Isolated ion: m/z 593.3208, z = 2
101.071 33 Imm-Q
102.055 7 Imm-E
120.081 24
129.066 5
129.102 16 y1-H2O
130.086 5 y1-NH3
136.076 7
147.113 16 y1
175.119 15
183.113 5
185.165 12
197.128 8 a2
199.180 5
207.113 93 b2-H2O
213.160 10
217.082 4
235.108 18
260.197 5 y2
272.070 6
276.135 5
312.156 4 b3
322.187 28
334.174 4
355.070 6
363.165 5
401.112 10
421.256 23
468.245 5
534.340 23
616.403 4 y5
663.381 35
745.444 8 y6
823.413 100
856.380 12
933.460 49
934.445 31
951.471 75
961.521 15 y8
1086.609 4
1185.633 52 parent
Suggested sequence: (-17.03)-QISEELDKLK (near certain)
Modifications: cyclisation to pyroglutamate on the N-terminus; Chemical formula: C52H88N12O19; Calculated monoisotopic mass: 1184.6289 Da; Precursor error: -1.5 ppm; Neutral mass: 1184.627 Da; Order taken from the database: Q1-I2, L6-K8

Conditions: The sample was sourced from Nicotiana benthamiana. Conditions of this sample: material: leaf nuclear fractions and isolated Cajal bodies; extract: fluorescence-activated sorted nuclei and particles, crosslink reversed; method: label-free, Orbitrap Exploris 480, top20 HCD; pooled peak list. The sample was digested using trypsin. Fragments with a clear isotope pattern were recalculated as singly charged ions.